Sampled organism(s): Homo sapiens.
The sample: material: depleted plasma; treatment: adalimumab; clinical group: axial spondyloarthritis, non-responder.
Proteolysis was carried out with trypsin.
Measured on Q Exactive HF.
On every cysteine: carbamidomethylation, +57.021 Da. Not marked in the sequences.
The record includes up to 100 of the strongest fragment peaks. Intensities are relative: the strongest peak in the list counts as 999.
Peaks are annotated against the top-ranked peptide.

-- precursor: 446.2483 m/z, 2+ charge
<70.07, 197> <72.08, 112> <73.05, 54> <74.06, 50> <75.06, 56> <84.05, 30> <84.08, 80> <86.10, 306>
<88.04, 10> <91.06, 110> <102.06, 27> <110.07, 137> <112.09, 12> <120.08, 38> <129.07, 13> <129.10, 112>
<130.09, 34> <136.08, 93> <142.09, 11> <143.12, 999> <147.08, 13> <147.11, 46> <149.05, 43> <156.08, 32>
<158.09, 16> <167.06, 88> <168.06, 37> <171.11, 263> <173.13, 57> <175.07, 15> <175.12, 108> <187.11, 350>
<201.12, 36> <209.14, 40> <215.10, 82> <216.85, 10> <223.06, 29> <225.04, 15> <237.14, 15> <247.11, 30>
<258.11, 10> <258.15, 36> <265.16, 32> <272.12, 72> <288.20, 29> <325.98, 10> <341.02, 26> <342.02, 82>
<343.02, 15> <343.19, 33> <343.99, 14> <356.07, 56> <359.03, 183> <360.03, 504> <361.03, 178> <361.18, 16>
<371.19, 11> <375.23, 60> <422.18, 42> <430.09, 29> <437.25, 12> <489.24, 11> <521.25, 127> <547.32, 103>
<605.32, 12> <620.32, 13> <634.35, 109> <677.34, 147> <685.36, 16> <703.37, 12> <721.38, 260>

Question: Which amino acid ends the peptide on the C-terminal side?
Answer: R, that is, arginine.

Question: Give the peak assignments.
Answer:
ion	m/z
y1 +R	175.12
y2 +L	288.20
y3 +S	375.23
y5 +TA	547.32
y6 +S	634.35
y7 +S	721.38
b2 +GI	171.11
b3 +S	258.15
y1-NH3	158.09
y5-H2O²⁺	265.16
y7-H2O	703.37
a2	143.12
prec-H2O²⁺	437.25
imm. T	74.06
imm. L/I	86.10
imm. R-NH3	112.09

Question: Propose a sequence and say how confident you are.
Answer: {"GISSTASLR": 0.99}

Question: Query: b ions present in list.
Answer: b2 and b3.

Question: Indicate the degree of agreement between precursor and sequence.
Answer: The calculated m/z comes out at 446.2483, for an error of -0.1 ppm.

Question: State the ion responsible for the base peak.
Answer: m/z 143.12 = a2; the first 2 residues (GI), charge 1+, minus CO.

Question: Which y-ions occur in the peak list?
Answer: y1, y2, y3, y5, y6 and y7.